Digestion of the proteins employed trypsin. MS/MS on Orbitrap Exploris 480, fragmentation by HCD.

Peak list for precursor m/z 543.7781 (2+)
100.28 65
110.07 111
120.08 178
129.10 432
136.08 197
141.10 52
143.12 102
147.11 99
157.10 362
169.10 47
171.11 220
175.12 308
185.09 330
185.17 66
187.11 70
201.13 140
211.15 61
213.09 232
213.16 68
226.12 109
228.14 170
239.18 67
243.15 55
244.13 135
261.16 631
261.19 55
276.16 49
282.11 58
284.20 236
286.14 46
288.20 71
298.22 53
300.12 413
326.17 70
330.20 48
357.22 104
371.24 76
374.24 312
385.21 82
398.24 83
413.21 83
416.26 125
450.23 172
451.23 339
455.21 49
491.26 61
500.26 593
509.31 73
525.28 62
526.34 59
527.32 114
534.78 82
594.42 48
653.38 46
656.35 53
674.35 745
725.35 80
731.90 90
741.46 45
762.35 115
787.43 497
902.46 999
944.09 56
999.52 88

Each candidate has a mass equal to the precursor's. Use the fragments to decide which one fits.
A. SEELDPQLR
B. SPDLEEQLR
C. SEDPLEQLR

B, sequence SPDLEEQLR.

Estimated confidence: 0.99
Assignments: y1 = 175.12, y2 = 288.20, y3 = 416.26, y5 = 674.35, y6 = 787.43, y7 = 902.46, y8 = 999.52, y8++ = 500.26, b2 = 185.09, b3 = 300.12, b4 = 413.21, y5-H2O = 656.35, y6-H2O++ = 385.21, y8-H2O++ = 491.26, b3-H2O = 282.11, a2 = 157.10, int. PD = 213.09, int. PDL = 326.17